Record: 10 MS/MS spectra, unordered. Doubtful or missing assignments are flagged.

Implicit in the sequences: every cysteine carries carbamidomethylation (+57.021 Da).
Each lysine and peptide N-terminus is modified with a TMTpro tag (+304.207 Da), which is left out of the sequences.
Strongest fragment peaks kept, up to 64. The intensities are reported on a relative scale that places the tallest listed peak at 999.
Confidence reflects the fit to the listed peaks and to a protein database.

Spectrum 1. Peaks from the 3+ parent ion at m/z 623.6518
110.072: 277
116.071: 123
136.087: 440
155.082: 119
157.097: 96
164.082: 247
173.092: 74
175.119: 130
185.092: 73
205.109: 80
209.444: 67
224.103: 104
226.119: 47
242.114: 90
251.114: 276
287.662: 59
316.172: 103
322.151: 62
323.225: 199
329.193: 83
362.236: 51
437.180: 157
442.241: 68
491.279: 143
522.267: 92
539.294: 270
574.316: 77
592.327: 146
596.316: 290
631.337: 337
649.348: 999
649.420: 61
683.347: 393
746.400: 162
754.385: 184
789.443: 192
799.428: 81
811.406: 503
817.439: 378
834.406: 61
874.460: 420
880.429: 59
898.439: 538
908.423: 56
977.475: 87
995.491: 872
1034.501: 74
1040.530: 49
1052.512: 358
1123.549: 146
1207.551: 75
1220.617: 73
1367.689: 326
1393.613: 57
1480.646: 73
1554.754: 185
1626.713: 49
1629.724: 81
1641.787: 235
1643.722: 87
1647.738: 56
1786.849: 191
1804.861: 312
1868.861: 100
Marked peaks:
175.119 y1
329.193 y3
442.241 y4
539.294 y5
596.316 y6
683.347 y7
754.385 y8
811.406 y9
898.439 y10
995.491 y11
1052.512 y12
1123.549 y13
362.236 b1
491.279 b2
592.327 b3
649.348 b4
746.400 b5
817.439 b6
874.460 b7
522.267 y5-NH3
880.429 y10-H2O
977.475 y11-H2O
1034.501 y12-H2O
574.316 b3-H2O
631.337 b4-H2O
799.428 b6-H2O
1040.530 b9-H2O
789.443 a6
155.082 internal GP
157.097 internal PS-CO
185.092 internal PS
224.103 internal GPS-H2O
226.119 internal GPA
242.114 internal GPS
Leading candidate: GETGPAGPSGASGPP[Oxidation]GPR
Confidence in the match: 0.90
Other contenders: n/a
Mods: oxidation on P15 | Theoretical neutral mass: 1867.9349 Da | Matched intensity: 64% | Source protein: Collagen alpha-1(III) chain (COL3A1, A0A9F2QZ14)

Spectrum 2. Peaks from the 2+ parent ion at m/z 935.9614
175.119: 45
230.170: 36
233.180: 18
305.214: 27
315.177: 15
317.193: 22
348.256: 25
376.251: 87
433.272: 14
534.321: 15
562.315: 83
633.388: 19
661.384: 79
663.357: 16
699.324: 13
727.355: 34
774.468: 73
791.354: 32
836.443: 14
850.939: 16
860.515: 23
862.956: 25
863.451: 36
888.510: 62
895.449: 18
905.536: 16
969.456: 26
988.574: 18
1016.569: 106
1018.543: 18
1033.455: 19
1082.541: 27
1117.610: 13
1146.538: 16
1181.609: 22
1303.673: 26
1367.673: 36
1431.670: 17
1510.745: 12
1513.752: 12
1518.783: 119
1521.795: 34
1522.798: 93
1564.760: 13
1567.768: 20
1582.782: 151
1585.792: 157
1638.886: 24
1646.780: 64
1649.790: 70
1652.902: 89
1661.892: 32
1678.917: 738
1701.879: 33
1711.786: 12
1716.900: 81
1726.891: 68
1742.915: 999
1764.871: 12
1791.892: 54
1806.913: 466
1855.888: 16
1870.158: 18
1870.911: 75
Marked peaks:
175.119 y1
317.193 y3
376.251 b1
433.272 b2
562.315 b3
661.384 b4
774.468 b5
888.510 b6
1016.569 b7
791.354 y7-CH4SO
1033.455 y9-CH4SO
1146.538 y10-CH4SO
1431.670 y13-CH4SO
348.256 a1
534.321 a3
633.388 a4
860.515 a6
988.574 a7
1870.911 precursor
305.214 tag ion
Leading candidate: AGEVLNQPM[Dioxidation]MM[Oxidation]AAR
Confidence in the match: 0.15
Other contenders: AGEVLNQPM[Dioxidation]M[Oxidation]MAAR, 0.10; AGEVLNQPMM[Dioxidation]M[Oxidation]AAR, 0.10
Localization is not certain.

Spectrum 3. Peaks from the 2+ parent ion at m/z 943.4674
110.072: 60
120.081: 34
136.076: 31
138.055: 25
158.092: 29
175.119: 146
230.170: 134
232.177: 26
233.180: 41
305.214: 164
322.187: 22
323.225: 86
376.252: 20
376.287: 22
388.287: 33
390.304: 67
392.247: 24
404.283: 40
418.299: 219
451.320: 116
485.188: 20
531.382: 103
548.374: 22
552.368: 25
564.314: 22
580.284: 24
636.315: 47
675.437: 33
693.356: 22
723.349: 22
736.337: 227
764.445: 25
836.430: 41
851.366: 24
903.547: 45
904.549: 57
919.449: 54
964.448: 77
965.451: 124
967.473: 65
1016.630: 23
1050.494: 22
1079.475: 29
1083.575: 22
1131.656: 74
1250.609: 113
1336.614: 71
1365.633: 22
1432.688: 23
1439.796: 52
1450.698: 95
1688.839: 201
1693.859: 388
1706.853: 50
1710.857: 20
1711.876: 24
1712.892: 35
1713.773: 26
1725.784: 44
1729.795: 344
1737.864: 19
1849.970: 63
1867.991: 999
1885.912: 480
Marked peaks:
175.119 y1
564.314 y4
693.356 y5
919.449 y7
1050.494 y8
1250.609 y10
1365.633 y11
392.247 b1
636.315 b3
723.349 b4
836.430 b5
967.473 b6
158.092 y1-NH3
1885.912 precursor
120.081 immonium F
305.214 tag ion
Leading candidate: SEDSLMPEEEFLR
Confidence in the match: 0.90
Other contenders: n/a
Mods: only the fixed ones | Theoretical neutral mass: 1884.9100 Da | Matched intensity: 23% | Source protein: Splicing factor 3A subunit 1 (SF3A1, A0A9F2R649)

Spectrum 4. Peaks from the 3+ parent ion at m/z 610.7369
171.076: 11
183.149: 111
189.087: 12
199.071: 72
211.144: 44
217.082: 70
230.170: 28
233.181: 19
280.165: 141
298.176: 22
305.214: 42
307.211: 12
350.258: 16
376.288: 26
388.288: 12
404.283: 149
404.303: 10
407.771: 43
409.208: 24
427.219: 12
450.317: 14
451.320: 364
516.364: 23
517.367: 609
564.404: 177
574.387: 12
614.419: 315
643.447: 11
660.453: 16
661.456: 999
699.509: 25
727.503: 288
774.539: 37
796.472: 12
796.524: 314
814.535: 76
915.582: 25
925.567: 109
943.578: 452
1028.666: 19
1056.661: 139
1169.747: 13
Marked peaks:
451.320 y1
564.404 y2
661.456 y3
774.539 y4
404.283 b1
517.367 b2
614.419 b3
727.503 b4
814.535 b5
943.578 b6
1056.661 b7
1169.747 b8
643.447 y3-H2O
796.524 b5-H2O
925.567 b6-H2O
376.288 a1
699.509 a4
915.582 a6
1028.666 a7
183.149 internal LP-CO
189.087 internal SE-CO
199.071 internal SE-H2O
211.144 internal LP
217.082 internal SE
280.165 internal PIS-H2O
298.176 internal PIS
427.219 internal PISE
305.214 tag ion
Leading candidate: VLPISELIPLK
Confidence in the match: 0.99
Other contenders: n/a
Mods: only the fixed ones | Theoretical neutral mass: 1829.1887 Da | Matched intensity: 95% | Source protein: Complement component C9 (C9, A0A9F2R919)

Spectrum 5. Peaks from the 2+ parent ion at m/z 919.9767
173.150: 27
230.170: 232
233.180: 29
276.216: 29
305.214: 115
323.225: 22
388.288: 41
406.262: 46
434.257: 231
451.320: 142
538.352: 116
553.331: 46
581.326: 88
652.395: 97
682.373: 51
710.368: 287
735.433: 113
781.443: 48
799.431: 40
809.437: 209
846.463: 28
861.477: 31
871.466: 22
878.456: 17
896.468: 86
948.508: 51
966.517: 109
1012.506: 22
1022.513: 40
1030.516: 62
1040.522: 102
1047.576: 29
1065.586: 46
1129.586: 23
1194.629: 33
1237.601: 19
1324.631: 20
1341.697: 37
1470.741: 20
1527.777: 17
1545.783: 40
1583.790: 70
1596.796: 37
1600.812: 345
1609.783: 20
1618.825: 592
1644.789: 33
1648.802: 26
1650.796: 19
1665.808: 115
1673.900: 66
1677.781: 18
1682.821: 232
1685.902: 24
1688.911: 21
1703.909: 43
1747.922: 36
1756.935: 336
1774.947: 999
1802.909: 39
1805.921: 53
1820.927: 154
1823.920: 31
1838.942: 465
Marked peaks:
451.320 y1
538.352 y2
652.395 y3
1030.516 y6
1129.586 y7
434.257 b1
581.326 b2
710.368 b3
809.437 b4
896.468 b5
1012.506 y6-H2O
878.456 b5-H2O
406.262 a1
553.331 a2
682.373 a3
781.443 a4
1838.942 precursor
305.214 tag ion
Leading candidate: EFEVSQM[Dioxidation]NSK
Confidence in the match: 0.90
Other contenders: n/a
Mods: dioxidation on M7 | Theoretical neutral mass: 1837.9377 Da | Matched intensity: 32% | Source protein: Myosin heavy chain, cardiac muscle isoform isoform X3 (LOC103050634, A0A9F2QWV4)

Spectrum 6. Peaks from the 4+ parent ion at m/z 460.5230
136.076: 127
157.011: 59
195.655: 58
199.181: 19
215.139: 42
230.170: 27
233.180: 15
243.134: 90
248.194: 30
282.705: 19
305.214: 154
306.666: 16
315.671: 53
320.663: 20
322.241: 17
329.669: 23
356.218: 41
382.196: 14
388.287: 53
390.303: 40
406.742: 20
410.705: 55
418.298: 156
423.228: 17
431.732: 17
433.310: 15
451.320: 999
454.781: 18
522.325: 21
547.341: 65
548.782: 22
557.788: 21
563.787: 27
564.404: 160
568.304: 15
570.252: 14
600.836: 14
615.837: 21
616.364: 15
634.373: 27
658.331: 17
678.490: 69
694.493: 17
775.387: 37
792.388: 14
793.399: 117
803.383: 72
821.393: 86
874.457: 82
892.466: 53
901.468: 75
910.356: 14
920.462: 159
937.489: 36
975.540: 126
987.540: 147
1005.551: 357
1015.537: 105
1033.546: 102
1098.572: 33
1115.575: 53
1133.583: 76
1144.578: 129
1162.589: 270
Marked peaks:
451.320 y1
564.404 y2
282.705 y2^2
418.298 b1
658.331 b3
821.393 b4
920.462 b5
1033.546 b6
1162.589 b7
433.310 y1-H2O
803.383 b4-H2O
1015.537 b6-H2O
1144.578 b7-H2O
390.303 a1
793.399 a4
892.466 a5
1005.551 a6
215.139 internal IE-CO
243.134 internal IE
356.218 internal IEL
136.076 immonium Y
305.214 tag ion
Leading candidate: IESYVIELLK with an aluminium ion in place of three protons (+23.958 Da) (unlocalised)
Confidence in the match: 0.90
Other contenders: n/a
Source protein: Titin (TTN, A0A9F5I8Y1)

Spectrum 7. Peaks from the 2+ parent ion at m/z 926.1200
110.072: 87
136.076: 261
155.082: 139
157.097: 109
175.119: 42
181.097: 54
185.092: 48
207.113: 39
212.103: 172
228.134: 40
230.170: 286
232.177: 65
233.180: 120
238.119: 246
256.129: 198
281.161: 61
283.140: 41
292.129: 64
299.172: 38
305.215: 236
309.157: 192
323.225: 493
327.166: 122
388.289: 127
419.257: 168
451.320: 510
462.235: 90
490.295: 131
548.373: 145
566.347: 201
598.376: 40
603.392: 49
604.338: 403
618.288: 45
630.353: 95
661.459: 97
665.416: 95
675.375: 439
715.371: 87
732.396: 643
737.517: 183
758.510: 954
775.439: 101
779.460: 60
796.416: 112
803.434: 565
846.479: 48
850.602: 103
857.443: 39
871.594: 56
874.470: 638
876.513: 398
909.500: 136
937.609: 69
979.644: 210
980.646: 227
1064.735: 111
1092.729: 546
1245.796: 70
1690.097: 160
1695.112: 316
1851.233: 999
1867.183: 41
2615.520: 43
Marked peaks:
451.320 y1
661.459 y3
758.510 y4
871.594 y5
737.517 b1
850.602 b2
979.644 b3
1092.729 b4
1064.735 a4
305.215 tag ion
980.646 b3 13C
Leading candidate: KIEIPPIK via the M+1 peak
Confidence in the match: 0.99
Other contenders: n/a
Mods: only the fixed ones | Theoretical neutral mass: 1849.2222 Da | Matched intensity: 25% | Source protein: Titin (TTN, A0A9F5I8Y1)

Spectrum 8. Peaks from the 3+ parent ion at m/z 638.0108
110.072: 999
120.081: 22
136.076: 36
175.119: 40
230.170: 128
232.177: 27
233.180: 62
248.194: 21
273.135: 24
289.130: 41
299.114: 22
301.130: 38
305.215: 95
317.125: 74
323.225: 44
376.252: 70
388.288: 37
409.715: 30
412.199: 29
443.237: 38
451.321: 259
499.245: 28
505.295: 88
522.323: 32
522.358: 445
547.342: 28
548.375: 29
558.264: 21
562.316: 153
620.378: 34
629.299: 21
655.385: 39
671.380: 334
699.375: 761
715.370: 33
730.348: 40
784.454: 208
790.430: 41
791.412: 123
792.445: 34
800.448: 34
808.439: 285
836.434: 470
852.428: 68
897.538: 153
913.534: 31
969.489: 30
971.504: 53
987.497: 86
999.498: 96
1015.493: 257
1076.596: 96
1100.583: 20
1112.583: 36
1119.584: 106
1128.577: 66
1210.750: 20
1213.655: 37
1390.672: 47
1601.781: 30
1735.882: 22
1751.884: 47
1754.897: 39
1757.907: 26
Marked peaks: no ion series assigned
Leading candidate: no peptide assigned

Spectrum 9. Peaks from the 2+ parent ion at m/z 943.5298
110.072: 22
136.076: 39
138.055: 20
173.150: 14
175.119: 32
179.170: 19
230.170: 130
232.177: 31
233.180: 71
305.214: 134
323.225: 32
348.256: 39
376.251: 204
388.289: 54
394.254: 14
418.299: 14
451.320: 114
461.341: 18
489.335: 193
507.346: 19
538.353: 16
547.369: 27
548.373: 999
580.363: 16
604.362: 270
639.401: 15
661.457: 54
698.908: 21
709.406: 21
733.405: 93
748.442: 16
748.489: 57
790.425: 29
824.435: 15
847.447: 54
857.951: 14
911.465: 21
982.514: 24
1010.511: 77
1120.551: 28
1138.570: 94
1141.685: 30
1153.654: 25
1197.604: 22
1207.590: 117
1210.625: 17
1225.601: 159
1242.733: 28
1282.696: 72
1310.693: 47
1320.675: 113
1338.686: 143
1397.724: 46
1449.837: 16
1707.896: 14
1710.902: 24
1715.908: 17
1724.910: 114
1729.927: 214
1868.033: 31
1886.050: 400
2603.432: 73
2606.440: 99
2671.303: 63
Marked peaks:
451.320 y1
548.373 y2
661.457 y3
748.489 y4
1153.654 y8
1282.696 y9
1397.724 y10
376.251 b1
489.335 b2
604.362 b3
733.405 b4
790.425 b5
847.447 b6
1010.511 b7
1138.570 b8
1225.601 b9
1338.686 b10
1120.551 b8-H2O
1207.590 b9-H2O
1320.675 b10-H2O
348.256 a1
461.341 a2
982.514 a7
1197.604 a9
1310.693 a10
1886.050 precursor
136.076 immonium Y
305.214 tag ion
Leading candidate: ALN[Deamidated]EGGYQSIPK
Confidence in the match: 0.99
Other contenders: n/a
Mods: deamidation on N3 | Theoretical neutral mass: 1885.0442 Da | Matched intensity: 72% | Source protein: Electron transfer flavoprotein-ubiquinone oxidoreductase (ETFDH, A0A9F2R5J8)

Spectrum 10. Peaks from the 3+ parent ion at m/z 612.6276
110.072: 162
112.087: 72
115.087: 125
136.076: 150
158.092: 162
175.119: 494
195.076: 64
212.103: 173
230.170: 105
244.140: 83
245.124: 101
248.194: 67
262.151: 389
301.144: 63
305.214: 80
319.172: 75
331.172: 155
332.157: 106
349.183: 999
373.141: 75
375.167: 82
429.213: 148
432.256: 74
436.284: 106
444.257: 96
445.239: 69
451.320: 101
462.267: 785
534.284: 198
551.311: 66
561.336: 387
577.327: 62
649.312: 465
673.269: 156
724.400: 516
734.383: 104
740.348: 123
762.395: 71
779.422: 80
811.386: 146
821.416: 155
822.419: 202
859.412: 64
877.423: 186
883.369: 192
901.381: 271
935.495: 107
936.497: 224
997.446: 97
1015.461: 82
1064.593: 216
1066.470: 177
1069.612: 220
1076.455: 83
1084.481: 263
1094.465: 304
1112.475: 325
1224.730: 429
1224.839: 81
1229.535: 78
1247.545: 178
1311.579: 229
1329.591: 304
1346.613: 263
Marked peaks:
175.119 y1
262.151 y2
349.183 y3
462.267 y4
561.336 y5
724.400 y6
935.495 y8
534.284 b3
649.312 b4
762.395 b5
901.381 b6
1112.475 b8
158.092 y1-NH3
244.140 y2-H2O
245.124 y2-NH3
331.172 y3-H2O
332.157 y3-NH3
444.257 y4-H2O
445.239 y4-NH3
821.416 y7-NH3
883.369 b6-H2O
1094.465 b8-H2O
1084.481 a8
212.103 internal PN
375.167 internal PNY
112.087 immonium R-NH3
136.076 immonium Y
305.214 tag ion
Leading candidate: GGDDLDPNYVLSSR with an aluminium ion in place of three protons (+23.958 Da) (unlocalised)
Confidence in the match: 0.90
Other contenders: n/a
Source protein: Creatine kinase M-type (CKM, A0A9F2QYM1)

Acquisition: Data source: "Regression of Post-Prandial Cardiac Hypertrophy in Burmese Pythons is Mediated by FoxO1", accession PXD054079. The material is from Python bivittatus. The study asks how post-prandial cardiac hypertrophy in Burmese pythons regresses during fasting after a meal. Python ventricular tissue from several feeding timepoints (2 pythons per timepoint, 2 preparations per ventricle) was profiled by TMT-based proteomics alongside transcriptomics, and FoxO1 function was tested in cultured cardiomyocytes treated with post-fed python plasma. The protein sample was treated with trypsin for digestion. Mass spectrometer used: Q Exactive HF-X. The peak lists were processed by MaxQuant, which moves fragments of known charge to their 1+ m/z.